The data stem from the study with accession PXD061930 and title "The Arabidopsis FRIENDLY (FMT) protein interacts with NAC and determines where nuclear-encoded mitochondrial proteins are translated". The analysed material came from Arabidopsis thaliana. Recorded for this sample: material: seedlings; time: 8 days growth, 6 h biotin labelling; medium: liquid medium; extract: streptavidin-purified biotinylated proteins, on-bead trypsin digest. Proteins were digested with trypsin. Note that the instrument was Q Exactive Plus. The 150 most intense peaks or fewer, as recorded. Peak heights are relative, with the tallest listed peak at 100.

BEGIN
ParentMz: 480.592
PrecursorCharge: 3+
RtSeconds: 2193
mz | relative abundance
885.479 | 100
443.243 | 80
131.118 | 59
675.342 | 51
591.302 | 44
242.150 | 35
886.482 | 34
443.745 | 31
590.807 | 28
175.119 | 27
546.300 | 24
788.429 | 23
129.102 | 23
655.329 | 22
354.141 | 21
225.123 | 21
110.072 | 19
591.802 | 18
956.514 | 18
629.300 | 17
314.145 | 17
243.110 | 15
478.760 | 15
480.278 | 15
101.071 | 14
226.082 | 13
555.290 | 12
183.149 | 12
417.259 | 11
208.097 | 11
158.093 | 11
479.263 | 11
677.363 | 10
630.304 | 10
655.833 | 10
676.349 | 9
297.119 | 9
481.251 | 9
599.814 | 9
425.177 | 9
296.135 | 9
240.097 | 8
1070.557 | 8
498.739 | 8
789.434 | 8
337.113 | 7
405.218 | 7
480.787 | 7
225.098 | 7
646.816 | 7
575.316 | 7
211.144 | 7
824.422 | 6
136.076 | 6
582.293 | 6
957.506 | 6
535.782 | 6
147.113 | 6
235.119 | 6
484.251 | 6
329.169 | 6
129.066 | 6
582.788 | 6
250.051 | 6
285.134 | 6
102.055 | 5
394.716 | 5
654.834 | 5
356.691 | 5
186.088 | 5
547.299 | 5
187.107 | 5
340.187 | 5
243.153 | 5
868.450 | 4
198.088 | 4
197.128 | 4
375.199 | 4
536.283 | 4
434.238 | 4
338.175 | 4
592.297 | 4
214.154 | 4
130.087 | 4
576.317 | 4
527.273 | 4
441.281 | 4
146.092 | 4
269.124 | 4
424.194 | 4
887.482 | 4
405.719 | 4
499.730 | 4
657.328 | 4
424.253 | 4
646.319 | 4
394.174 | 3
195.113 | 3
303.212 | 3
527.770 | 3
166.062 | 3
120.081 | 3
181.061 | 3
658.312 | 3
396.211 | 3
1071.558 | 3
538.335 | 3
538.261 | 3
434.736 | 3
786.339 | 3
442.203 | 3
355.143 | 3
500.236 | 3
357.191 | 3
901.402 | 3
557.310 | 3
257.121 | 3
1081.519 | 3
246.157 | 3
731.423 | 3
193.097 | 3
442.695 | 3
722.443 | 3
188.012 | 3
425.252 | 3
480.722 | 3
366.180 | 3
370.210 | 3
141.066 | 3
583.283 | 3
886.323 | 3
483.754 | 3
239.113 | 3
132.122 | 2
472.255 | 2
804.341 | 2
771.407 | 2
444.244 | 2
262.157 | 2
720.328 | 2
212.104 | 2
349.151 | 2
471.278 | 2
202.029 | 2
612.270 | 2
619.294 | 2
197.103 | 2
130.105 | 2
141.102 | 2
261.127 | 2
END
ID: LQQNAPLEENKR
Assignment confidence: 99%
Modifications: none; Formula: C60H102N20O21; Monoisotopic mass: 1438.7528 Da; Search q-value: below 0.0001
Peaks accounted for: y1 (175.119), y2 (303.212), y3 (417.259), y4 (546.300), y5 (675.342), y5++ (338.175), y6 (788.429), y6++ (394.716), y7 (885.479), y7++ (443.243), y8 (956.514), y8++ (478.760), y9 (1070.557), y9++ (535.782), y10++ (599.814), b2 (242.150), b3 (370.210), b4 (484.251), b5 (555.290), y1-NH3 (158.093), y5-H2O (657.328), y5-NH3 (658.312), y5-H2O++ (329.169), y6-NH3 (771.407), y7-NH3 (868.450), y7-H2O++ (434.238), y9-NH3++ (527.273), y10-H2O++ (590.807), y10-NH3++ (591.302), y11-H2O++ (654.834), y11-NH3++ (655.329), b2-NH3 (225.123), b5-NH3 (538.261), a2 (214.154), internal PL-CO (183.149), internal NA (186.088), internal PL (211.144), internal QN (243.110), internal QNA (314.145), internal PLE (340.187), internal QQNA (442.203), imm(Q) (101.071), imm(E) (102.055), b2 iso1 (243.153), y7-H2O++ iso1 (434.736), y7++ iso1 (443.745), y7++ iso2 (444.244), y8++ iso1 (479.263), y9-NH3++ iso1 (527.770), y9++ iso1 (536.283), y4 iso1 (547.299), y10-NH3++ iso1 (591.802), y11-NH3++ iso1 (655.833), y5 iso1 (676.349), y6 iso1 (789.434), y7 iso1 (886.482), y7 iso2 (887.482), y9 iso1 (1071.558)
Likely also present: KLAQPPEGNEEAR/3 at m/z 480.25, with y2 (246.157), y3 (375.199), b4 (441.281), b5 (538.335), y8 (901.402)